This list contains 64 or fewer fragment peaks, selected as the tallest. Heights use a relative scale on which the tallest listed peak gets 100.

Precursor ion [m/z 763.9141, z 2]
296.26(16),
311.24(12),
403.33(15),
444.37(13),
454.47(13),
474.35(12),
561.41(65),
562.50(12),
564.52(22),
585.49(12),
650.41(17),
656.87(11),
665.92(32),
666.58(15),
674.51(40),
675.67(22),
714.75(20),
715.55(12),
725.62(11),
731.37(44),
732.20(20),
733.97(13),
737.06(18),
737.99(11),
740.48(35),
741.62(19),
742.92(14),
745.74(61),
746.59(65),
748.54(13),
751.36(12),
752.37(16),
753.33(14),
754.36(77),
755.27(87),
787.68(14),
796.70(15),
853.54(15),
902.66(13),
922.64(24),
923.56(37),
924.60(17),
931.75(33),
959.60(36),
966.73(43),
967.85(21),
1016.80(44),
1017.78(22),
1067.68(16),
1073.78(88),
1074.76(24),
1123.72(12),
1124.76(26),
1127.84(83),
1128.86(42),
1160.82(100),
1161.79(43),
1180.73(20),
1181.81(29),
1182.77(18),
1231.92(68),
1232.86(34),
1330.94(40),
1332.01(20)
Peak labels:
  403.33 y4
  474.35 y5 +A
  561.41 y6 +S
  674.51 y7 +I
  787.68 y8 +I
  902.66 y9 +D
  959.60 y10 +G
  1016.80 y11 +G
  1073.78 y12 +G
  1160.82 y13 +S
  1231.92 y14 +A
  1330.94 y15 +V
  665.92 y15++
  296.26 b3 +PVV
  454.47 b5 +AS
  740.48 b9
  853.54 b10 +I
  966.73 b11 +I
  1124.76 b13 +SA
  1181.81 b14 +G
  755.27 parent-H2O++
  562.50 y6 isotope
  675.67 y7 isotope
  741.62 b9 isotope
  967.85 b11 isotope
  1017.78 y11 isotope
  1074.76 y12 isotope
  1161.79 y13 isotope
  1182.77 b14 isotope
  1232.86 y14 isotope
  1332.01 y15 isotope
Proposed peptide: PVVASGGGDIISAGQAK (near certain, 99%)
Precursor mass error: +2.4 ppm | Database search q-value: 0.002 | Neutral mass: 1525.814 Da

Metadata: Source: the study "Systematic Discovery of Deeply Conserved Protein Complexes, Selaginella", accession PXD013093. In terms of species, the sample is from Selaginella moellendorffii. Recorded for this sample: run type: fraction series; material: green tissue; extract: native protein extract, size exclusion chromatography; fraction: SEC fraction 06. Proteins were cut into peptides with trypsin. These spectra were measured on Orbitrap Fusion Lumos. Fragment masses are of low resolution, good to about 0.5 m/z.